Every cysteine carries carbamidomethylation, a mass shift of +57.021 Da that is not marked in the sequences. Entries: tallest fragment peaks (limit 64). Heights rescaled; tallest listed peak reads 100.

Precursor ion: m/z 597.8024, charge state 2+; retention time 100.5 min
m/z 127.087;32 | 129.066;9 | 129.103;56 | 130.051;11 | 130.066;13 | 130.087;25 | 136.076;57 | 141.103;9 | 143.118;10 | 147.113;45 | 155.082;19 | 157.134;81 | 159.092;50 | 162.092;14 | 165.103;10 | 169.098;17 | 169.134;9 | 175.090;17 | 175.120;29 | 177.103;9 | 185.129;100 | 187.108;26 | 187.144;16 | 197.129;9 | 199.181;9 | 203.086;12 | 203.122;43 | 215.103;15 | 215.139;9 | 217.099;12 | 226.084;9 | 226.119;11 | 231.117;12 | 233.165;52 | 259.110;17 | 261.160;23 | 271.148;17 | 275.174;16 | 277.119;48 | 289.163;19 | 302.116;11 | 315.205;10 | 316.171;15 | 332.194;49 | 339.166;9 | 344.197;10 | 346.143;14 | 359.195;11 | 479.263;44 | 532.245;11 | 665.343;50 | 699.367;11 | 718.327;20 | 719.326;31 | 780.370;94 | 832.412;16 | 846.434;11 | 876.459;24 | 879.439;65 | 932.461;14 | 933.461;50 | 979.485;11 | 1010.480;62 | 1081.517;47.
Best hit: IAMVDWFGGAK (99%)
Monoisotopic mass: 1193.5903 Da
Share of listed intensity explained: 57%
Backbone bonds with an ion: 9 of 10
Protein: CREG-like beta-barrel domain-containing protein (A0A8R2AJU3)
Residues: 199-209
Species: Bombyx mori
Cleavage: one end was not made by the enzyme
Peak assignments: 129.066 (int GA); 129.103 (y1-H2O+); 130.087 (y1-NH3+); 147.113 (y1+); 157.134 (a2+); 159.092 (imm. W); 175.090 (int AM-CO); 185.129 (b2+); 187.108 (int VD-CO); 203.086 (int AM); 203.122 (int MV-CO); 215.103 (int VD); 231.117 (int MV); 275.174 (y3+); 302.116 (int DW); 316.171 (b3+); 332.194 (y4+); 346.143 (int MVD); 479.263 (y5+); 665.343 (y6+); 780.370 (y7+); 879.439 (y8+); 1010.480 (y9+); 1081.517 (y10+)

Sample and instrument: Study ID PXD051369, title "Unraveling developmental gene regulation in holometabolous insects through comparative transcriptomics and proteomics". Species of origin: Bombyx mori. Digestion protease: trypsin. For these measurements the instrument was Orbitrap Exploris 480 and fragmentation was done by HCD.